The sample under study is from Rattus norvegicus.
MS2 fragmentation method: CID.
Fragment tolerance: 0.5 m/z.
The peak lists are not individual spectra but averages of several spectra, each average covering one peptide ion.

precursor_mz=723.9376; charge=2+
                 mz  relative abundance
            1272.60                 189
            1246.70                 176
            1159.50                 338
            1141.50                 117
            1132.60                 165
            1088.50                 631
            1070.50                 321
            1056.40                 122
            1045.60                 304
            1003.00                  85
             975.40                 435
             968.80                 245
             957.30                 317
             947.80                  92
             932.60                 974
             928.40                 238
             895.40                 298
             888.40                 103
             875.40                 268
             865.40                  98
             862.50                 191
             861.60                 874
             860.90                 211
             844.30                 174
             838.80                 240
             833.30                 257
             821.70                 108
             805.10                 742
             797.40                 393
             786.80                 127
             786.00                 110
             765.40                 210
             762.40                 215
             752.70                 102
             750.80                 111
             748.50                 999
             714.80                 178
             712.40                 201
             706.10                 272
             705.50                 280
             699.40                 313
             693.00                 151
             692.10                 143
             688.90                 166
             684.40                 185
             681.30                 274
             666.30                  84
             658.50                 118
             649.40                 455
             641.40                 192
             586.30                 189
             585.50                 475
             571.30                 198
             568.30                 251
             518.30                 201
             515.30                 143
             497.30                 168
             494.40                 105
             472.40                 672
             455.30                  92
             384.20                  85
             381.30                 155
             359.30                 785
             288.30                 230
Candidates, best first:
  ISGGSLALYLLALR | 0.99
Chemical formula: C67H115N17O18
Monoisotopic mass: 1445.8606 Da
Explained intensity: 50%
Backbone bonds with an ion: 11 of 13
From protein: Transcobalamin-2 (Tcn2, Q9R0D6)
Protein's organism: Rattus norvegicus
Stretches of unproven order: I1-S2
Fragment ions:
  288.30 y2
  359.30 y3
  472.40 y4
  585.50 y5
  748.50 y6
  861.60 y7
  932.60 y8
  1045.60 y9
  1132.60 y10
  1246.70 y12
  515.30 b6
  699.40 b8
  975.40 b10
  1088.50 b11
  1159.50 b12
  1272.60 b13
  455.30 y4-NH3
  384.20 b5-H2O
  497.30 b6-H2O
  681.30 b8-H2O
  568.30 b7-H2O or y5-NH3
  714.80 parent-H2O++